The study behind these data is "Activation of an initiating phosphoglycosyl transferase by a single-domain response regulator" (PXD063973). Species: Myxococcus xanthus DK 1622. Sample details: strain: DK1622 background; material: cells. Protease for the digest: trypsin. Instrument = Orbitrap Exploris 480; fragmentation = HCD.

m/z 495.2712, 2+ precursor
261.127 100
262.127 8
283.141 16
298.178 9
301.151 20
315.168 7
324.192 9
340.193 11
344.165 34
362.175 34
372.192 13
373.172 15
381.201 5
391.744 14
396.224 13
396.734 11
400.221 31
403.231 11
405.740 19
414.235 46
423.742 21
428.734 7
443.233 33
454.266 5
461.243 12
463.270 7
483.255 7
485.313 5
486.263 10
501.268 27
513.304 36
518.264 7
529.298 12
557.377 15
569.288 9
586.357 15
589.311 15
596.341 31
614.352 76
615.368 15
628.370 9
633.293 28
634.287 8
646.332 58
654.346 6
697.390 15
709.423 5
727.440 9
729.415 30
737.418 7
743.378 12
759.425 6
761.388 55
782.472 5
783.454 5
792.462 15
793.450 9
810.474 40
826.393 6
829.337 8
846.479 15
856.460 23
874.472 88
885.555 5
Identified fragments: [(529.298, "y5"), (628.370, "y6"), (729.415, "y7"), (261.127, "b2"), (362.175, "b3"), (461.243, "b4"), (518.264, "b5"), (633.293, "b6"), (761.388, "b7"), (381.201, "b7++"), (874.472, "b8"), (454.266, "y4-H2O"), (298.178, "b3-CH4SO"), (344.165, "b3-H2O"), (443.233, "b4-H2O"), (697.390, "b7-CH4SO"), (743.378, "b7-H2O"), (372.192, "b7-H2O++"), (810.474, "b8-CH4SO"), (856.460, "b8-H2O"), (428.734, "b8-H2O++"), (846.479, "a8"), (463.270, "parent-CH4SO++"), (486.263, "parent-H2O++"), (301.151, "int(GDK)"), (373.172, "int(TVGD)"), (400.221, "int(VGDK)"), (414.235, "int(GDKI)")]
Match: M(+15.99)LTVGDKIP (secure, 99%)
Mods: oxidation on M1; Chemical formula: C43H76N10O14S; Precursor error: +1.5 ppm; Share of listed intensity explained: 57%; Bonds covered: 7 of 8; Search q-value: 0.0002; Protein: Alkyl hydroperoxide reductase C (ahpC, Q1DC07); Location: 1-9; Taxon: Myxococcus xanthus; Specificity: one end was not made by the enzyme; Order not fixed by the main ion series: M1-L2